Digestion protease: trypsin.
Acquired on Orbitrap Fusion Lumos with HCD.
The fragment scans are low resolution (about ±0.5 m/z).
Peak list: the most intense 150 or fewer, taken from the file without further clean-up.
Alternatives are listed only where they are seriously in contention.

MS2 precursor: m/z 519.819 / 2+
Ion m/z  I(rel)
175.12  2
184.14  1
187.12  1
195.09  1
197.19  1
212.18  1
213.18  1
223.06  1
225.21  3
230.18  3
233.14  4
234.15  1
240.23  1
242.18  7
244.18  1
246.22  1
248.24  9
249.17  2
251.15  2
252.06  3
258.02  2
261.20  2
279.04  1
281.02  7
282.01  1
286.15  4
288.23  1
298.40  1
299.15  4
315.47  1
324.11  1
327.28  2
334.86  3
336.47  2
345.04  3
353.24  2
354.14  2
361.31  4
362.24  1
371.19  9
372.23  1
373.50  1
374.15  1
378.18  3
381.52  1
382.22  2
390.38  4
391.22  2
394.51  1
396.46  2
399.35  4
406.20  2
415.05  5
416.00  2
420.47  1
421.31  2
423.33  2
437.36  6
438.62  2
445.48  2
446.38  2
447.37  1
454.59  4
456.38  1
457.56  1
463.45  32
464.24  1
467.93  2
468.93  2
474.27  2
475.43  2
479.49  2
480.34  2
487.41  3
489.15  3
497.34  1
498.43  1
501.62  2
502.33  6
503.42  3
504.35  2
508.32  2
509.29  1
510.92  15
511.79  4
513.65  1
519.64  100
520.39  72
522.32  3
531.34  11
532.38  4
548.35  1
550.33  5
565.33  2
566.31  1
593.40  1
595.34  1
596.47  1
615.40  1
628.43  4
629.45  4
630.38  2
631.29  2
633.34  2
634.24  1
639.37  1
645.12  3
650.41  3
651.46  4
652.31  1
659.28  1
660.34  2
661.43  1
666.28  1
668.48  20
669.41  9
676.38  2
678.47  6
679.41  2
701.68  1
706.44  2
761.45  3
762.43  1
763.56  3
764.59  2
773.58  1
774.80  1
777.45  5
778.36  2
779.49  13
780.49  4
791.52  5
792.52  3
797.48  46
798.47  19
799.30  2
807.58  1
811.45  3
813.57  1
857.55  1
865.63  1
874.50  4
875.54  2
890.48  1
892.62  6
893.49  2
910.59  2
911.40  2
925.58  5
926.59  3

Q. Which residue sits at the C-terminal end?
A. Lysine, K.

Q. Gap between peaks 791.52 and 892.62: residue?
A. A gap of 101.10 fits threonine (T), residue mass 101.05.

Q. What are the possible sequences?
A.
- LKEHGLLTK - 99%

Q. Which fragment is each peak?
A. b(2)-NH3 225.21 | b(2) 242.18 | y(2) 248.24 | b(3)-H2O 353.24 | y(3) 361.31 | b(3) 371.19 | b(3) isotope 372.23 | y(7)++ 399.35 | y(4)-H2O 456.38 | y(8)++ 463.45 | b(4) 508.32 | prec-H2O++ 510.92 | y(5) 531.34 | y(5) isotope 532.38 | b(5)-NH3 548.35 | b(5) 565.33 | y(6)-NH3 651.46 | y(6)-NH3 isotope 652.31 | y(6) 668.48 | y(6) isotope 669.41 | b(6) 678.47 | b(6) isotope 679.41 | y(7)-H2O 779.49 | b(7) 791.52 | b(7) isotope 792.52 | y(7) 797.48 | y(7) isotope 798.47 | b(8)-H2O 874.50 | b(8) 892.62 | b(8) isotope 893.49 | y(8) 925.58 | y(8) isotope 926.59

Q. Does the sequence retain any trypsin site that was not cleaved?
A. 1 skipped, after K2.

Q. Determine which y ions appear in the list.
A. y2, y3, y5, y6, y7 and y8.

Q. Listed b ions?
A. b2, b3, b4, b5, b6, b7 and b8.